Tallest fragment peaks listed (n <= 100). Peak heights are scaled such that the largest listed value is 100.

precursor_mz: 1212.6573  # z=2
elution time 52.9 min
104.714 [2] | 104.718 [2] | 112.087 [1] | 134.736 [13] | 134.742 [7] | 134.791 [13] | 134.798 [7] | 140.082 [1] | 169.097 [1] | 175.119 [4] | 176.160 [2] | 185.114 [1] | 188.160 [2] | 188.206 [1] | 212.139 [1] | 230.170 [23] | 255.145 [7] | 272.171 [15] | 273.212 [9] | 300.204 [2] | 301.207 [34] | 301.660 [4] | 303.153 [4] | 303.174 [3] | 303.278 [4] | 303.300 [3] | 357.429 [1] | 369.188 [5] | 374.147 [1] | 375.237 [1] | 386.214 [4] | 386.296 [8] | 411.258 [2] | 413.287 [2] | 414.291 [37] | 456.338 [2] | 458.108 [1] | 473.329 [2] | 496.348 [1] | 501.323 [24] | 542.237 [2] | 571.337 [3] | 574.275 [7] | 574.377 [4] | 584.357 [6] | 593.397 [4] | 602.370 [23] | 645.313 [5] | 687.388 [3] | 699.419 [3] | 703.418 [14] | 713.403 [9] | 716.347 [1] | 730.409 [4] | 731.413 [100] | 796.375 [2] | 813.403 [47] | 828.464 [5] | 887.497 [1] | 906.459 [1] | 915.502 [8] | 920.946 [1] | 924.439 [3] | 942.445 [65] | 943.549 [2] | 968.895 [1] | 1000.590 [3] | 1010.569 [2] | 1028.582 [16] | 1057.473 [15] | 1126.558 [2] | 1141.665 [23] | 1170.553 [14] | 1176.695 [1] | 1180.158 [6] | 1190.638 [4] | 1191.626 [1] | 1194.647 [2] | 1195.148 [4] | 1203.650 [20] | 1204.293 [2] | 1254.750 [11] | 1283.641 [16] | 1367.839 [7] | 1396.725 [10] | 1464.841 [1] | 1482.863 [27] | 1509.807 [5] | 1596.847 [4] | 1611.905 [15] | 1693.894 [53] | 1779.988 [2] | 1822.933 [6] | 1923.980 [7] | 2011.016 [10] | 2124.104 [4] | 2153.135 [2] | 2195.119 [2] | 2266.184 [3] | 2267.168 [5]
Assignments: y1 +R at 175.119, y2 +P at 272.171, y3 +N at 386.214, y5 +GM at 574.275, y6 +A at 645.313, y7 +A at 716.347, y8 +P at 813.403, y9 +E at 942.445, y10 +D at 1057.473, y11 +L at 1170.553, y12 +L at 1283.641, y13 +I at 1396.725, y14 +L at 1509.807, y15 +S at 1596.847, y16 +P at 1693.894, y17 +E at 1822.933, y18 +T at 1923.980, y19 +S at 2011.016, y20 +L at 2124.104, b1 +(+229.16)-A at 301.207, b2 +L at 414.291, b3 +S at 501.323, b4 +T at 602.370, b5 +E at 731.413, b6 +P at 828.464, b7 +S at 915.502, b8 +L at 1028.582, b9 +I at 1141.665, b10 +L at 1254.750, b11 +L at 1367.839, b12 +D at 1482.863, b13 +E at 1611.905, b15 +PA at 1779.988, b19 at 2153.135, y2-17 at 255.145, y3-17 at 369.188, y8-17 at 796.375, y9-18 at 924.439, b4-18 at 584.357, b5-18 at 713.403, b8-18 at 1010.569, b12-18 at 1464.841, a1 at 273.212, a2 at 386.296, a3 at 473.329, a4 at 574.377, a5 at 703.418, a7 at 887.497, a8 at 1000.590, prec-18^2 at 1203.650, int(PA) at 169.097, int(AGMN) at 374.147, int(PSLI) at 411.258, int(PAAGMN) at 542.237, Imm-R-17 at 112.087, cleaved tag at 230.170
Candidates, best first: {"(+229.16)-ALSTEPSLILLDEPAAGMNPR": "high"}
Mods: a TMT 6/10/11-plex tag on the N-terminus
Calculated mass: 2423.2933 Da
Precursor error: +2.8 ppm
Intensity explained: 84%
Cleavages seen: 19 of 20
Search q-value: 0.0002
Protein match: ABC transporter ATP-binding protein (DQK91_13010, A0A6P1ZGD5)
Position in protein: 173-193
Species: Oceanidesulfovibrio marinus
Stretches of unproven order: G17-M18

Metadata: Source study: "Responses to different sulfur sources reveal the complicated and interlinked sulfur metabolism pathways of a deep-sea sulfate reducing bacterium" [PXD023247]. This sample is of Oceanidesulfovibrio marinus origin. Recorded for this sample: run type: fraction series; strain: CS1; material: cells. Digestion: trypsin. Tandem mass spectra were obtained on Q Exactive Plus by means of HCD fragmentation.